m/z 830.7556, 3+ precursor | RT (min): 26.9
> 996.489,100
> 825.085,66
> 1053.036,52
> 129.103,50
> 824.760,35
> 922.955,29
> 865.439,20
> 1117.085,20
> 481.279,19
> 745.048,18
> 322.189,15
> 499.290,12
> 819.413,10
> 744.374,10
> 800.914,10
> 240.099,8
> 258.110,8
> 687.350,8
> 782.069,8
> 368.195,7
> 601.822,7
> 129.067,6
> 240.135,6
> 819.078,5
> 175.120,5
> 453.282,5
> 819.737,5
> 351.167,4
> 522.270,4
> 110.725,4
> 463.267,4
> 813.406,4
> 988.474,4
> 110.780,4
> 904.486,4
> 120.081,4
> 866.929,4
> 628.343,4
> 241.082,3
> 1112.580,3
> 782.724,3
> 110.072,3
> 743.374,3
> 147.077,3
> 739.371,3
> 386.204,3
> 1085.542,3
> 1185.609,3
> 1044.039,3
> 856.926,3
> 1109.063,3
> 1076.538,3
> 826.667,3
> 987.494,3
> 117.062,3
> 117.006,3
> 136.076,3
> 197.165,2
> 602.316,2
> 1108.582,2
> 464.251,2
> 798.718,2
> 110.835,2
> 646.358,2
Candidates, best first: {"EQKIFDELNGNPARLNEAEFR": "very high, 99%"}
Theoretical neutral mass: 2489.2299 Da
Matched intensity: 71%
Precursor neutral mass: 2489.245 Da
Order not shown by the fragments: E1-Q2, G10-N11, P12-E17, A18-E19
Peak assignments: 120.081 F immonium | 175.120 y1 | 240.099 b2-H2O | 241.082 b2-NH3 | 258.110 b2 | 322.189 y2 | 368.195 b3-H2O | 386.204 b3 | 481.279 b4-H2O | 499.290 b4 | 522.270 y4 | 601.822 y10(2+) | 628.343 b5-H2O | 646.358 b5 | 687.350 y12(2+) | 743.374 b6-H2O | 744.374 y13(2+) | 800.914 y14(2+) | 824.760 precursor-H2O(3+) | 825.085 precursor-NH3(3+) | 856.926 y15-NH3(2+) | 865.439 y15(2+) | 922.955 y16(2+) | 987.494 y17-H2O(2+) | 996.489 y17(2+) | 1044.039 y18-H2O(2+) | 1053.036 y18(2+) | 1076.538 b19-NH3(2+) | 1117.085 y19(2+) | 1185.609 y10-NH3

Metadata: Sample origin: Acididesulfobacillus acetoxydans. Conditions of this sample: strain: DSM 29876; material: cells; medium: anoxic basal medium with glycerol and yeast extract; time: mid-exponential phase; treatment: sulfate as electron acceptor (20 mM sulfate). The digesting enzyme was trypsin. How were the spectra acquired? On Orbitrap Exploris 480, using HCD.